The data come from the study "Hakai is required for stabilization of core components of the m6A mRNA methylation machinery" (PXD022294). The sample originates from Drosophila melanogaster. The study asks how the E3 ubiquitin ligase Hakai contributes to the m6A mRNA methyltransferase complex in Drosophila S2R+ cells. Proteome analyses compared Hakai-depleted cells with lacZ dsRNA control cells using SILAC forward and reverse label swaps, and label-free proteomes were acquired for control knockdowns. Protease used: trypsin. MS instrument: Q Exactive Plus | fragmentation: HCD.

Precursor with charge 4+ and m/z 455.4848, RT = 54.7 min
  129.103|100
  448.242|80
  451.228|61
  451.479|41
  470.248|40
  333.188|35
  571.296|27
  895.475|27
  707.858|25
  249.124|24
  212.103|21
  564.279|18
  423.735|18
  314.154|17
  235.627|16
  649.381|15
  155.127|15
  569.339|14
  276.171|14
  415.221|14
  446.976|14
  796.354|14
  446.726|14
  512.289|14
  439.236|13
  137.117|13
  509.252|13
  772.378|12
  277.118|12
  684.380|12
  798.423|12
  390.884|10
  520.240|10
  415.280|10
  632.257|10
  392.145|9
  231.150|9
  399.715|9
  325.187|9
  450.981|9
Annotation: int(PN) (212.10), y4++ (235.63), int(FE-CO) (249.12), b2 (276.17), int(FE) (277.12), int(PNL) (325.19), y3 (333.19), y10+++ (390.88), int(FED) (392.15), y7++ (399.72), y8-H2O++ (439.24), y8++ (448.24), p-H2O++++ (450.98), p-NH3++++ (451.23), p-NH3++++ M+1 (451.48), y4 (470.25), y9++ (512.29), b4 (520.24), y14+++ (564.28), y5 (571.30), b5-NH3 (632.26), y6 (684.38), y12++ (707.86), y13++ (772.38), b6 (796.35), y7 (798.42), y8 (895.48)
Ranking:
* KFEDEFKPNLTHTGR	99%
PTMs: none
Calculated monoisotopic mass: 1817.9060 Da
Precursor error: +2.2 ppm
Share of listed intensity explained: 69%
Bond coverage: 12 of 14
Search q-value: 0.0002
Protein match: RING-type E3 ubiquitin transferase (CYC4, Q7K231)
Taxon: Drosophila melanogaster
Observed mass: 1817.910 Da
Residues the ladder does not order: T13-R15